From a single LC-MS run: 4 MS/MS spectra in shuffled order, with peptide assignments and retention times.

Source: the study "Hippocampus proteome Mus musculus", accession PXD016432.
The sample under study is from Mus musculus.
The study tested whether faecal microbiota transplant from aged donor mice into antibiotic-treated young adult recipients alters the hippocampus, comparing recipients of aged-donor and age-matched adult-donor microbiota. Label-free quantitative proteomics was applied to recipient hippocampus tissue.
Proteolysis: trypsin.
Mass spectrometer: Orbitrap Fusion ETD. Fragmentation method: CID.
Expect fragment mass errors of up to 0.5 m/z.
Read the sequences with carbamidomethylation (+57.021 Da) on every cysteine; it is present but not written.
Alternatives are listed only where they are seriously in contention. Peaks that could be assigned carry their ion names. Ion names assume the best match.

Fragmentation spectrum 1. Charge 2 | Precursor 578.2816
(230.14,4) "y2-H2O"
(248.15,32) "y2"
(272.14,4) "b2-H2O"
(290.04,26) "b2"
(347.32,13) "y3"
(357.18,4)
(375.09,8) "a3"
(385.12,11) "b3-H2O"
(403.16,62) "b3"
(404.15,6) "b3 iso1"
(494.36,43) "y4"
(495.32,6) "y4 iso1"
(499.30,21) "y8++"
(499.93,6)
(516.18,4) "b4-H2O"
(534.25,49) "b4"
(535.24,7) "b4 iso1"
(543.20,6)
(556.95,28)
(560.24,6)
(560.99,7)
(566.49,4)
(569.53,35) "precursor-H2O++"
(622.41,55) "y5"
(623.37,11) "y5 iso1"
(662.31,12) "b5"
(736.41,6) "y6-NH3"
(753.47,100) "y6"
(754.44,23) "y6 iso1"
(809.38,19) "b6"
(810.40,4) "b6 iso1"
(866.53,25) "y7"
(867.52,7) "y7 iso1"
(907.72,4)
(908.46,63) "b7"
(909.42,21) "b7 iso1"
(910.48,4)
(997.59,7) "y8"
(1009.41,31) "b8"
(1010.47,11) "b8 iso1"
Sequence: (carb)-DMLMQFVTK
ID confidence: 90%
RT (min): 65.3

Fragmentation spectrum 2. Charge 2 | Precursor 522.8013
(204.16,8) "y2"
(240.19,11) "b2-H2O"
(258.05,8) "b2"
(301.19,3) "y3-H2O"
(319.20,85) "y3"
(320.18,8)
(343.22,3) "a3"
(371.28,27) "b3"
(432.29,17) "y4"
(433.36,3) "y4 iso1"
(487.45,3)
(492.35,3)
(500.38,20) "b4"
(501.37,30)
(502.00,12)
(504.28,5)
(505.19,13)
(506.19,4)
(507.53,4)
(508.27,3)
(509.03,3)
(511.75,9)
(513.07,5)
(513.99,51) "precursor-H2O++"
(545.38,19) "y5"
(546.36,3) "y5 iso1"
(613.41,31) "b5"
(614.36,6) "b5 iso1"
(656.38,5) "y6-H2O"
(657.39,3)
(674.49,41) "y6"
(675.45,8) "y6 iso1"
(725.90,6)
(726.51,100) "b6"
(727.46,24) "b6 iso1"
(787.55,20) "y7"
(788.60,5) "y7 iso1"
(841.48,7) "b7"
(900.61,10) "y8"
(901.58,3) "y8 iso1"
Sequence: (carb)-TLLEILDGK
ID confidence: 90%
RT (min): 72.4

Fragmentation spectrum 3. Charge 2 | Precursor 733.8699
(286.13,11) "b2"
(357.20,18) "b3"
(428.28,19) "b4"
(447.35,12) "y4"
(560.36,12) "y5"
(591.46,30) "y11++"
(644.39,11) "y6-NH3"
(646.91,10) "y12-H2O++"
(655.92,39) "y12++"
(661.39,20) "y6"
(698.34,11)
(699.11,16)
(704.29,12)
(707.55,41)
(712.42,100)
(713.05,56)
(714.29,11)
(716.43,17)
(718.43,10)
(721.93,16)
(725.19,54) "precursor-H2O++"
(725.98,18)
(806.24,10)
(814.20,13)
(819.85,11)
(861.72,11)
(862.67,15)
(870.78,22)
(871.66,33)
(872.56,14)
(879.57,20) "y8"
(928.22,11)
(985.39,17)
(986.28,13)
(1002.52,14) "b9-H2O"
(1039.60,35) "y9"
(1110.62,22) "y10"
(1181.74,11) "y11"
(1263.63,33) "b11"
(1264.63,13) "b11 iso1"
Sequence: (carb)-IEAACFATIKDGK
ID confidence: 90%
RT (min): 46.3

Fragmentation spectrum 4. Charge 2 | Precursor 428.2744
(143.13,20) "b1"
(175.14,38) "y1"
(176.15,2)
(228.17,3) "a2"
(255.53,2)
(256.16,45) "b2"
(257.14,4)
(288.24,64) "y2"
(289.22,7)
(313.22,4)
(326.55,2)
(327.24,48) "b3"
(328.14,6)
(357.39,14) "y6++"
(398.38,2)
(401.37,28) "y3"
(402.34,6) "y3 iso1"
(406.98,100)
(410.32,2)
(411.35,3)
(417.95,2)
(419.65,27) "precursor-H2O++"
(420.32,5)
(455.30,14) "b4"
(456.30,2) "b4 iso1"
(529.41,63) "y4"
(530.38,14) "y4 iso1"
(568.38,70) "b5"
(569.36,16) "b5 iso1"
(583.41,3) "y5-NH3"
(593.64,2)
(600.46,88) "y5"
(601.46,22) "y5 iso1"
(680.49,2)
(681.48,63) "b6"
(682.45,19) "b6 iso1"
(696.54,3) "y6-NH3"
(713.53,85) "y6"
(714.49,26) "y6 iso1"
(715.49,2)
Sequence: (carb)-VLAQLLR
ID confidence: 90%
RT (min): 70.9